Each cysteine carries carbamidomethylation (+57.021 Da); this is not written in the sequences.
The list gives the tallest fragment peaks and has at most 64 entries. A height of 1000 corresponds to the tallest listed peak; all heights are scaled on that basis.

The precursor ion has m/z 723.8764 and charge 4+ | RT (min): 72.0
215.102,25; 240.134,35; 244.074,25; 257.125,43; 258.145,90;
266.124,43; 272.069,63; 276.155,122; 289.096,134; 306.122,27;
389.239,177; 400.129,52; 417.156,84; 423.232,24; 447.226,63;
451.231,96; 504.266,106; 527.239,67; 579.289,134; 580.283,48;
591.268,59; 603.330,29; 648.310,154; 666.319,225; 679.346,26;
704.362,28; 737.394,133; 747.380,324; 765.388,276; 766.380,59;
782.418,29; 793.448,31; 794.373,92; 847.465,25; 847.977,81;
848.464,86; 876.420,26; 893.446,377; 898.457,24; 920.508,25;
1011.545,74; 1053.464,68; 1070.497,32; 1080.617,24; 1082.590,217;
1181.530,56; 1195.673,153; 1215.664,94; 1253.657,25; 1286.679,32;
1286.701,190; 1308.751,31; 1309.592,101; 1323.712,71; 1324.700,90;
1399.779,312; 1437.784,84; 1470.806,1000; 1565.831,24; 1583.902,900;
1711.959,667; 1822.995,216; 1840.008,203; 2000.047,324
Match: VDVHQSVQCQQLALALRDEVVDLEK (prob. 0.99)
Precursor error: -1.6 ppm
Backbone bonds with an ion: 17 of 24
From protein: 5-methyltetrahydropteroyltriglutamate--homocysteine S-methyltransferase (SMACR_05345, A0A8S8ZWH3)
Species: Sordaria macrospora
Peak labels: 215.102 is b2, 257.125 is internal-QQ, 258.145 is y2-H2O, 266.124 is internal-HQ, 276.155 is y2, 289.096 is internal-QC, 389.239 is y3, 417.156 is internal-QCQ, 423.232 is a4, 447.226 is b8 2+, 451.231 is b4, 504.266 is y4, 527.239 is b9 2+, 579.289 is b5, 591.268 is b10 2+, 603.330 is y5, 648.310 is b6-H2O, 666.319 is b6, 737.394 is a7, 747.380 is b7-H2O, 765.388 is b7, 847.465 is y15-H2O 2+, 847.977 is y15-NH3 2+, 876.420 is b8-NH3, 893.446 is b8, 920.508 is y16 2+, 1053.464 is b9, 1181.530 is b10, 1215.664 is y10, 1286.701 is y11, 1309.592 is b11, 1399.779 is y12, 1470.806 is y13, 1583.902 is y14, 1711.959 is y15, 1822.995 is y16-NH3, 1840.008 is y16, 2000.047 is y17

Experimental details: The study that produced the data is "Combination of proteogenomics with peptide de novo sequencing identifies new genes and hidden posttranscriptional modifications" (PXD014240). The sample was sourced from Sordaria macrospora. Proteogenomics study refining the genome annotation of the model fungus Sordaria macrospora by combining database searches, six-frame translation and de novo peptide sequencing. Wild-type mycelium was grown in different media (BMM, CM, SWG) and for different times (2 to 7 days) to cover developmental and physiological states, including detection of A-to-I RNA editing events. Sample conditions: strain: R19027 (wild type); genotype: wild type; genome: PRJNA391581; material: mycelium; time: 7 days; medium: BMM liquid medium; method: trypsin digestion, pH 8. Peptides were generated by digestion with trypsin.